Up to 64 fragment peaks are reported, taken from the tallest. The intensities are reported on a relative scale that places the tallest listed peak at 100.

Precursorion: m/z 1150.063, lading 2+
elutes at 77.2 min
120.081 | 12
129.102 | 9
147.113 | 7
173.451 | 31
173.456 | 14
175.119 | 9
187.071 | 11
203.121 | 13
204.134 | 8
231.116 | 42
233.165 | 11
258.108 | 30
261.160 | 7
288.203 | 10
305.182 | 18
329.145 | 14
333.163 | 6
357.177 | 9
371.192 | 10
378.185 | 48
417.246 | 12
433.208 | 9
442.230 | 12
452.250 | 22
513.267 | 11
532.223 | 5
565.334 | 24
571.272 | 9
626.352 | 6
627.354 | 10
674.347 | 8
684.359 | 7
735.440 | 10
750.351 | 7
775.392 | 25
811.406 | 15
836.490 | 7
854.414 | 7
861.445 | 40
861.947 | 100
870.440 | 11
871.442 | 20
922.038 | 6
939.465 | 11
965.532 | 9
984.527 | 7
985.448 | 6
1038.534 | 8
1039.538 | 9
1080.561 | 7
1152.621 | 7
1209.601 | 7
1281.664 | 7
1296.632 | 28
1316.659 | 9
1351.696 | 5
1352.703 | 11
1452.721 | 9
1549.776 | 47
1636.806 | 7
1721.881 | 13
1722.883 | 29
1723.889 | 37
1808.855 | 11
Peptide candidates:
- VMFIGDSPGVSEDETGILFTGK - confident, 99%
Modified residues: none; Elemental formula: C102H159N23O35S; Monoisotopic mass: 2298.1090 Da; Backbone bonds with an ion: 17 of 21; Species: Sulfurospirillum multivorans; Stretches of unproven order: V1-M2, G5-D6, G9-V10, G16-I17
Ion assignments:
- imm F, 120.081
- y1-H2O, 129.102
- y1, 147.113
- a2, 203.121
- y2, 204.134
- b2, 231.116
- y3, 305.182
- b3, 378.185
- internal FIGD, 433.208
- y4, 452.250
- y5, 565.334
- y7, 735.440
- b7, 750.351
- y15 2+, 775.392
- y8, 836.490
- y9, 965.532
- y10, 1080.561
- y11, 1209.601
- y12, 1296.632
- y14, 1452.721
- y15, 1549.776
- y16, 1636.806
- y18, 1808.855

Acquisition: The study's record names Sulfurospirillum multivorans and Sulfurospirillum cavolei NBRC 109482. Protein digestion was performed with trypsin. Which instrument and fragmentation? Orbitrap Fusion and HCD.